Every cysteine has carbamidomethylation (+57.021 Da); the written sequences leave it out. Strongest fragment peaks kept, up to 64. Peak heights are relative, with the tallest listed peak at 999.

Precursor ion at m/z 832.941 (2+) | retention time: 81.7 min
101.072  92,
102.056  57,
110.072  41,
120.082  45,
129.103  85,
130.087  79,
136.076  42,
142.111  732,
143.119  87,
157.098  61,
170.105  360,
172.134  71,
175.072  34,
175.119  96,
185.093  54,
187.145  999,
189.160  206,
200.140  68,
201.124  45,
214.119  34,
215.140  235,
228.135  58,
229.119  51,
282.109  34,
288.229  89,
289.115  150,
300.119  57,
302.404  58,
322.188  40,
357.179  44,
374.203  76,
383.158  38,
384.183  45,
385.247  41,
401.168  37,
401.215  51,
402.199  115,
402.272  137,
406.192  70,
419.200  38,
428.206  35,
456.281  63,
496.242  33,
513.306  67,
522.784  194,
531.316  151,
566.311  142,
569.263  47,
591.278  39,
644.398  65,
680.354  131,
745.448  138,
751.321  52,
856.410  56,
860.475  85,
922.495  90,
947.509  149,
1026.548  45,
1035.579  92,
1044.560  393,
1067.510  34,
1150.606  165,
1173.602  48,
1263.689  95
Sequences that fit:
1) SSNLLDLK[GG]NPFFR 99%
Mods: a diglycine remnant of ubiquitin on K8
Chemical formula: C75H117N21O22
Calculated mass: 1663.8682 Da
Bond coverage: 10 of 12
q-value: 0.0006
Protein: Histone-arginine methyltransferase CARM1 (CARM1, Q86X55)
Protein positions: 463-475
Organism: Homo sapiens
Measured neutral mass: 1663.867 Da
Order not fixed by the main ion series: P10-F11
Fragment ions:
101.072  92 = unassigned,
102.056  57 = unassigned,
110.072  41 = unassigned,
120.082  45 = imm(F),
129.103  85 = unassigned,
130.087  79 = unassigned,
136.076  42 = unassigned,
142.111  732 = unassigned,
143.119  87 = unassigned,
157.098  61 = unassigned,
170.105  360 = unassigned,
172.134  71 = unassigned,
175.072  34 = b2,
175.119  96 = y1,
185.093  54 = unassigned,
187.145  999 = unassigned,
189.160  206 = unassigned,
200.140  68 = unassigned,
201.124  45 = unassigned,
214.119  34 = unassigned,
215.140  235 = unassigned,
228.135  58 = unassigned,
229.119  51 = unassigned,
282.109  34 = unassigned,
288.229  89 = unassigned,
289.115  150 = b3,
300.119  57 = unassigned,
302.404  58 = unassigned,
322.188  40 = y2,
357.179  44 = unassigned,
374.203  76 = a4,
383.158  38 = unassigned,
384.183  45 = unassigned,
385.247  41 = unassigned,
401.168  37 = unassigned,
401.215  51 = unassigned,
402.199  115 = b4,
402.272  137 = unassigned,
406.192  70 = unassigned,
419.200  38 = unassigned,
428.206  35 = unassigned,
456.281  63 = unassigned,
496.242  33 = unassigned,
513.306  67 = unassigned,
522.784  194 = unassigned,
531.316  151 = unassigned,
566.311  142 = y4,
569.263  47 = unassigned,
591.278  39 = unassigned,
644.398  65 = unassigned,
680.354  131 = y5,
745.448  138 = unassigned,
751.321  52 = unassigned,
856.410  56 = unassigned,
860.475  85 = unassigned,
922.495  90 = y6,
947.509  149 = unassigned,
1026.548  45 = unassigned,
1035.579  92 = y7,
1044.560  393 = unassigned,
1067.510  34 = unassigned,
1150.606  165 = y8,
1173.602  48 = unassigned,
1263.689  95 = y9

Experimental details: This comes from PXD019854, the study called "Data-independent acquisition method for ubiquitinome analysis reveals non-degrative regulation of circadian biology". The sample was obtained from Homo sapiens. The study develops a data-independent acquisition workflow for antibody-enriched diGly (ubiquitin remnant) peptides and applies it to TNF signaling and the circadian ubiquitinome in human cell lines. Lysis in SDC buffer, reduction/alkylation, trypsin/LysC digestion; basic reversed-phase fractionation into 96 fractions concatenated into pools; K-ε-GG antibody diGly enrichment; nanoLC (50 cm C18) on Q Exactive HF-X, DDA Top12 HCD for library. Conditions of this sample: strain: U2OS; material: cells; treatment: MG132 (proteasome inhibitor); dose: 10 µM; time: 4 h; medium: DMEM with 10% fetal bovine serum; extract: diGly (K-ε-GG) antibody enrichment; fraction: pool P2. Proteins were cut into peptides with trypsin. Frag. method: HCD.